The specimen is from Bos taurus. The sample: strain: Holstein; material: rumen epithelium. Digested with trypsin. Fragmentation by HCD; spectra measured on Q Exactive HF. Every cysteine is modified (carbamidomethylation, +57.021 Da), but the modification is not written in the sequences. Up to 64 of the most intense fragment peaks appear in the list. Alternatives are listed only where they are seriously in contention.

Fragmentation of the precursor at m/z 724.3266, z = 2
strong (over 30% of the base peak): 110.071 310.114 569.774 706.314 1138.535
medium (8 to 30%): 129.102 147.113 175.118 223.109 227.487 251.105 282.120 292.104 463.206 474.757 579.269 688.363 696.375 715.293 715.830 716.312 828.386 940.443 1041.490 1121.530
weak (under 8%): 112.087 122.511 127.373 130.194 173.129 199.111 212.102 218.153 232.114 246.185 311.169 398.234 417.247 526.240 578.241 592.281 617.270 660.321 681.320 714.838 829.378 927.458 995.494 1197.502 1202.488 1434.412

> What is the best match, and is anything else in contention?
DGHPNVLHDCQR
Estimated confidence: confident, 99%
Next best: n/a

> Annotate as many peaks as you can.
y1+: 175.118
y3+: 463.206
y4+: 578.241
y5+: 715.293
y6+: 828.386
y7+: 927.458
y8+: 1041.490
y9+: 1138.535
y9++: 569.774
b3+: 310.114
y9-NH3+: 1121.530
b3-H2O+: 292.104
a3+: 282.120
int(PN): 212.102
int(PNV): 311.169
immonium H: 110.071
immonium R-NH3: 112.087